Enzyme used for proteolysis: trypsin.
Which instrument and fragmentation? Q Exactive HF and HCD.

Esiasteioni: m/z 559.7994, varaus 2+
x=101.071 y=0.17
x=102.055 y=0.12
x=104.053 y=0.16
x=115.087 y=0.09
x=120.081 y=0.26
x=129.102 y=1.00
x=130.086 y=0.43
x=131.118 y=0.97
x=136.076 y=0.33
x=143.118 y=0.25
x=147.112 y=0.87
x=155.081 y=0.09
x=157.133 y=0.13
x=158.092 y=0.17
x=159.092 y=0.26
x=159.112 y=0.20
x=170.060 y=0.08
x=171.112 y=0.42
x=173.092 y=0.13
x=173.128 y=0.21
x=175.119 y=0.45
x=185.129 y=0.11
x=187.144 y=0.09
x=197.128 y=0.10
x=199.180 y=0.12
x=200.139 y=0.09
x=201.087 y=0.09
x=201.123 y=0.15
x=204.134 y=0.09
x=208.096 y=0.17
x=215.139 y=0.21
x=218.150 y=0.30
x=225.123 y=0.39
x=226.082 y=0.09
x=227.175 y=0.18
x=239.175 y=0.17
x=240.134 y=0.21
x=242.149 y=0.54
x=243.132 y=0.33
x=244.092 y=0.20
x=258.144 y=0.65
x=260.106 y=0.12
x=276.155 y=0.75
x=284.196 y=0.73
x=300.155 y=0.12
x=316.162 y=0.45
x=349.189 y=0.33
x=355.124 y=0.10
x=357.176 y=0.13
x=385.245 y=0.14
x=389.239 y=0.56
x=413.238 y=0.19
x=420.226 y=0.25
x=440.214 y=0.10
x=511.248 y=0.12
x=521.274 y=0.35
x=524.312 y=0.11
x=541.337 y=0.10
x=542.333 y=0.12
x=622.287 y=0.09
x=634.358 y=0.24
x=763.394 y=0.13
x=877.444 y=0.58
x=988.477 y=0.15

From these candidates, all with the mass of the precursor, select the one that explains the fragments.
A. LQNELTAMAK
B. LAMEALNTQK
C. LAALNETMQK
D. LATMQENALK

A, i.e. LQNELTAMAK. Ion matches (b and y): 9 for A, 2 for B, 2 for C and 2 for D.

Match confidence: near certain, 99%
Peak identities: y_1 at 147.112, y_2 at 218.150, y_3 at 349.189, y_4 at 420.226, y_5 at 521.274, y_6 at 634.358, y_7 at 763.394, y_8 at 877.444, b_2 at 242.149, y_1-H2O at 129.102, y_1-NH3 at 130.086, y_2-H2O at 200.139, y_2-NH3 at 201.123, y_9-NH3 at 988.477, b_2-NH3 at 225.123, int. NEL at 357.176, immonium Q at 101.071, immonium E at 102.055, immonium M at 104.053